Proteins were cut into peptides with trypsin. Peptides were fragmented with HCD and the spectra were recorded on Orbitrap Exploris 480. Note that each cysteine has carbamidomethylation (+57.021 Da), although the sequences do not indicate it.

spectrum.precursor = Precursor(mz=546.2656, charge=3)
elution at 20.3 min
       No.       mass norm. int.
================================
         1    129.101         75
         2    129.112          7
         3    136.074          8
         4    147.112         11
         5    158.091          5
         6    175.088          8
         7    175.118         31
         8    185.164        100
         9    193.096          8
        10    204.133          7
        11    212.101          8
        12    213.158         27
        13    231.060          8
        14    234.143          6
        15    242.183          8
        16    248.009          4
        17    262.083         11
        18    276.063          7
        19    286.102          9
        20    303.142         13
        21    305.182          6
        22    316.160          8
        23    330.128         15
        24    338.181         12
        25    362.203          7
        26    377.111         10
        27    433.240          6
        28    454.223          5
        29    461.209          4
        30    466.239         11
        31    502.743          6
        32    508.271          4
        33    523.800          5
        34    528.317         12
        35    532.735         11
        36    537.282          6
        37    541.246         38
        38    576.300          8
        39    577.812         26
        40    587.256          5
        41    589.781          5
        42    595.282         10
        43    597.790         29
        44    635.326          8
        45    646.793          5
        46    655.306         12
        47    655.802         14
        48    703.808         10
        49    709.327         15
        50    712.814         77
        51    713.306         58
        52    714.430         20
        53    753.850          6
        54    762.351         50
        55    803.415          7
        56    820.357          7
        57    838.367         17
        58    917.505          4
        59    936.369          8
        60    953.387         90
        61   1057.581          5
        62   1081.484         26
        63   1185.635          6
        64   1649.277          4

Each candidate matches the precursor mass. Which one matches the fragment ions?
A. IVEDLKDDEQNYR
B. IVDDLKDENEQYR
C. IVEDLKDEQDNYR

IVDDLKDENEQYR (B). Ion matches (b and y): 6 for A, 14 for B and 5 for C.

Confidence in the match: near certain
Fragment ions:
m/z 129.112: immonium R
m/z 136.074: immonium Y
m/z 158.091: y(1)-NH3
m/z 175.118: y(1)
m/z 185.164: a(2)
m/z 213.158: b(2)
m/z 231.060: internal-DD
m/z 242.183: internal-LK
m/z 330.128: internal-VDD
m/z 338.181: y(2)
m/z 466.239: y(3)
m/z 532.735: y(8)-NH3++
m/z 541.246: y(8)++
m/z 595.282: y(4)
m/z 597.790: y(9)++
m/z 646.793: y(10)-NH3++
m/z 655.306: y(10)++
m/z 655.802: y(10)++ 13C
m/z 703.808: y(11)-H2O++
m/z 709.327: y(5)
m/z 712.814: y(11)++
m/z 762.351: y(12)++
m/z 820.357: y(6)-H2O
m/z 838.367: y(6)
m/z 936.369: y(7)-NH3
m/z 953.387: y(7)
m/z 1081.484: y(8)